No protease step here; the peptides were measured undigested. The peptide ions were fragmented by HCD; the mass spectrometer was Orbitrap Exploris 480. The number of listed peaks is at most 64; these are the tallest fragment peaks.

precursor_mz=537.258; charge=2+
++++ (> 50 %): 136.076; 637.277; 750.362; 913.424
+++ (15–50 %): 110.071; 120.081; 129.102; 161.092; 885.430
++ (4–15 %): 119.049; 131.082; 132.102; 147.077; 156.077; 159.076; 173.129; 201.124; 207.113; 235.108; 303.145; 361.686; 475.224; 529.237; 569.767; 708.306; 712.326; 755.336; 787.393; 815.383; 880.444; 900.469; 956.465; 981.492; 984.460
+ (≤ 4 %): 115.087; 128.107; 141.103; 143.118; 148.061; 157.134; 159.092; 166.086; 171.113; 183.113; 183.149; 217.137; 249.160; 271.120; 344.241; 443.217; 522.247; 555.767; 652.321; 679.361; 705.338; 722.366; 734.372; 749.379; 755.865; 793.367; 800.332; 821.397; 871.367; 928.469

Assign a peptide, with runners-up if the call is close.
MRYADLYAA (near certain, 99%)

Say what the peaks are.
immonium Y	136.08
b6	750.36
b5	637.28
b7	913.42
y2	161.09
a7	885.43
internal-YA-28	207.11
internal-YA	235.11
a8	956.47
b8	984.46
a6	722.37
b4	522.25
b2-17	271.12

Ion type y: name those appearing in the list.
y2.

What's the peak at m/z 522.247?
m/z 522.247: b4, the first 4 residues (MRYA), charge 1+.

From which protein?
Cytosolic purine 5'-nucleotidase (NT5C2, P49902, Homo sapiens), residues 455 to 463.

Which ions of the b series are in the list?
b4, b5, b6, b7 and b8.